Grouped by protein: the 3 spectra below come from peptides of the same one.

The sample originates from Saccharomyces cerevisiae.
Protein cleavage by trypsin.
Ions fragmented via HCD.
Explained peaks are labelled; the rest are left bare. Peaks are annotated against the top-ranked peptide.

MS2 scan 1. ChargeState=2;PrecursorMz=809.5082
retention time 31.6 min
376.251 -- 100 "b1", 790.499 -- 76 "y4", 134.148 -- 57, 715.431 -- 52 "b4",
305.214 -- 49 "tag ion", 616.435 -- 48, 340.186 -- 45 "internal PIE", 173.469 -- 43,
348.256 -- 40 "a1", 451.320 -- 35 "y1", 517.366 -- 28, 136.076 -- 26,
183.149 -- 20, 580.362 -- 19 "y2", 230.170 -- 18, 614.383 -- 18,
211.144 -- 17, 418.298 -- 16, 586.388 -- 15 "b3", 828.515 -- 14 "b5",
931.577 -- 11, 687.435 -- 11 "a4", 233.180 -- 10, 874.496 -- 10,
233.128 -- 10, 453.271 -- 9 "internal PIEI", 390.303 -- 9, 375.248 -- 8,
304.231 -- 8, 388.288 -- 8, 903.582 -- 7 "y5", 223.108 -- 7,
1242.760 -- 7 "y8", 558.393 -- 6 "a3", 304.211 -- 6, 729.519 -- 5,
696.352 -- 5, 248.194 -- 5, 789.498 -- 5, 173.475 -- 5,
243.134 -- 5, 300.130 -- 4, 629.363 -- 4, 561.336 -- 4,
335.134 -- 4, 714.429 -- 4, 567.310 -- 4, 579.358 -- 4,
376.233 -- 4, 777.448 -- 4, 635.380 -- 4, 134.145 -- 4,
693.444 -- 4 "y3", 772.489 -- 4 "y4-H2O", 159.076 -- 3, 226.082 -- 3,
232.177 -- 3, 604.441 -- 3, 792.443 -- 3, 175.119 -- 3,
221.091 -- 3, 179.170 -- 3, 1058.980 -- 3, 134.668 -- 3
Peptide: (itraq8)-APIEIPLEK(itraq8) - near certain, 99%

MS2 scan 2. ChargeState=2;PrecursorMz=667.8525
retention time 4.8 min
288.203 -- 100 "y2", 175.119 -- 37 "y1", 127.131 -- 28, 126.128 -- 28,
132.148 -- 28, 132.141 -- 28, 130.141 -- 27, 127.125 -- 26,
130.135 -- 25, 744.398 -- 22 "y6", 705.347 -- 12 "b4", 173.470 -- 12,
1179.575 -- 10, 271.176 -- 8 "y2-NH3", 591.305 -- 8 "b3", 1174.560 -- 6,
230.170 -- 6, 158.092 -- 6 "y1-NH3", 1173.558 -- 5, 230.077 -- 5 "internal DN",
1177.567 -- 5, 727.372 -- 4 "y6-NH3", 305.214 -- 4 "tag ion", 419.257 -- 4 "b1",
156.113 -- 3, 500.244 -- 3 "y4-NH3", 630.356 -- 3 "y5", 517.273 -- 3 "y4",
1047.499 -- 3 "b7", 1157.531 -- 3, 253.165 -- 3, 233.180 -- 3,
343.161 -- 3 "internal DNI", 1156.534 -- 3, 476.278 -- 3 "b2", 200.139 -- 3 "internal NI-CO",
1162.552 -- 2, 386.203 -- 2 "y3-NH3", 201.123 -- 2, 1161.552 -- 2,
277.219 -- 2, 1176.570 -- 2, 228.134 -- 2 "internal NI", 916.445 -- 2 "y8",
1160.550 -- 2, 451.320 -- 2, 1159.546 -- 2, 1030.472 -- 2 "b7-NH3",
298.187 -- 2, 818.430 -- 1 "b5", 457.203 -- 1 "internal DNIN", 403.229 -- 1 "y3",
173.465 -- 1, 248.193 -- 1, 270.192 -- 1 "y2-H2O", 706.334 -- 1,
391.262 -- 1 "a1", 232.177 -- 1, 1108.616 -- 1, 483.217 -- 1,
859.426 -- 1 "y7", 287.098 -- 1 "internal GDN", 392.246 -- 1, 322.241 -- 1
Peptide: (itraq8)-NGDNINDIR - near certain, 99%

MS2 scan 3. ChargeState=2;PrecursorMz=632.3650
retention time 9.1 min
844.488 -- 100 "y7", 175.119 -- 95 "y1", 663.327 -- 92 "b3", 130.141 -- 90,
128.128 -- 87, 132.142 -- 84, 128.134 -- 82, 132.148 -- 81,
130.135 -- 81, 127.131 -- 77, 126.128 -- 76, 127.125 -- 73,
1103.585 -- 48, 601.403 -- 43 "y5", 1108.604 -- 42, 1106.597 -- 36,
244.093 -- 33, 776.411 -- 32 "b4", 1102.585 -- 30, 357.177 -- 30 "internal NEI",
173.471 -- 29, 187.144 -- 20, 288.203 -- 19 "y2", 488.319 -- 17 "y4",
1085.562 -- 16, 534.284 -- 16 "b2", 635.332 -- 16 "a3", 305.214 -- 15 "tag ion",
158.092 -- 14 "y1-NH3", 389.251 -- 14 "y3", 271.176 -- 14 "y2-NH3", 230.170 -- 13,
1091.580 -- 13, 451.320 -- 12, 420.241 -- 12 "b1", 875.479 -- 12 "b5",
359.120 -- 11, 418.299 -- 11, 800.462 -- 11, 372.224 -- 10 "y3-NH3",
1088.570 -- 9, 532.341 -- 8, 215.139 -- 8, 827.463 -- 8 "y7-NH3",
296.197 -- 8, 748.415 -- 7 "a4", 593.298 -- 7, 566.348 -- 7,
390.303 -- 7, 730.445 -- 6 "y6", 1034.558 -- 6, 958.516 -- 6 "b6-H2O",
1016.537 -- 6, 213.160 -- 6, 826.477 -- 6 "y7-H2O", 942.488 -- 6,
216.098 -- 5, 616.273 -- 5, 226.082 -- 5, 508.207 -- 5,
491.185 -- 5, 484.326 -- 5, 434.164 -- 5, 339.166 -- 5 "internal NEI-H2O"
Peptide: (itraq8)-DNEIVTIR - near certain, 99%

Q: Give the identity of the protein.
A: Protein SCP160 (SCP160, P06105).

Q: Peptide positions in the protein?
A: DNEIVTIR (751-758), NGDNINDIR (801-809), APIEIPLEK (1057-1065).

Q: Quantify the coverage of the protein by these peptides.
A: 2% of the protein: 26 of 1222 residues.